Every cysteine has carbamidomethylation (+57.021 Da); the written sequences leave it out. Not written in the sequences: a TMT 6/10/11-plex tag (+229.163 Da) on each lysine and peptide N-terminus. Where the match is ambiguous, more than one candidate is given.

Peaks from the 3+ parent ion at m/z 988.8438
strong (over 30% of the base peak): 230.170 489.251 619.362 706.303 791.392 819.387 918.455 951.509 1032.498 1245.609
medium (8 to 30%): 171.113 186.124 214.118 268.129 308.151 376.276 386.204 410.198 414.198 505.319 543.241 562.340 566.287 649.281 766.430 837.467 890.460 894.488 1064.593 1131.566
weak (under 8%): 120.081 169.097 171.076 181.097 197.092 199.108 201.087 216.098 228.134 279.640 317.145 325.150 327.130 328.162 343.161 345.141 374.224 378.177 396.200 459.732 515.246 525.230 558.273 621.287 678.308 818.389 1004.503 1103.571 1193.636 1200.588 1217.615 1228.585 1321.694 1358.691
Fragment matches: 376.28: y1 +K, 505.32: y2 +E, 562.34: y3 +G, 619.36: y4 +G, 766.43: y5 +F, 837.47: y6 +A, 894.49: y7 +G, 951.51: y8 +G, 1064.59: y9 +I, 1193.64: y10 +E, 1321.69: y12 +GA, 374.22: b2 +GS, 489.25: b3 +D, 649.28: b4 +C, 706.30: b5 +G, 819.39: b6 +I, 918.46: b7 +V, 1032.50: b8 +N, 1131.57: b9 +V, 1245.61: b10 +N, 1358.69: b11 +I, 1228.59: b10-NH3, 621.29: a4, 678.31: a5, 791.39: a6, 890.46: a7, 1004.50: a8, 1103.57: a9, 1217.62: a10, 171.11: GI internal, 181.10: PT-H2O internal, 186.12: VN-CO internal, 199.11: PT internal, 201.09: AE internal, 214.12: VN internal, 216.10: SGA internal, 228.13: NI internal, 317.15: TSGA internal, 328.16: NVN internal, 343.16: PTSG internal, 345.14: SGAE internal, 414.20: PTSGA internal, 543.24: PTSGAE internal, 120.08: imm. F, 230.17: tag ion
Best match: GSDCGIVNVNIPTSGAEIGGAFGGEK
Est. probability: 99%
Alternatives: none found
Precursor mass error: +1.1 ppm
Matched intensity: 89%
Bond coverage: 21 of 25
Organism: Rattus norvegicus
Measured neutral mass: 2963.510 Da

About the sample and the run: Species of origin: Rattus norvegicus. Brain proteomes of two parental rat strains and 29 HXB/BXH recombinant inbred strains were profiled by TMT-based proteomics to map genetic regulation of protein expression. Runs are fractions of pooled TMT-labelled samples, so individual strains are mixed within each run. The sample: material: whole brain. Peptides were produced with trypsin as the protease. For these measurements the instrument was Orbitrap Fusion and fragmentation was done by HCD.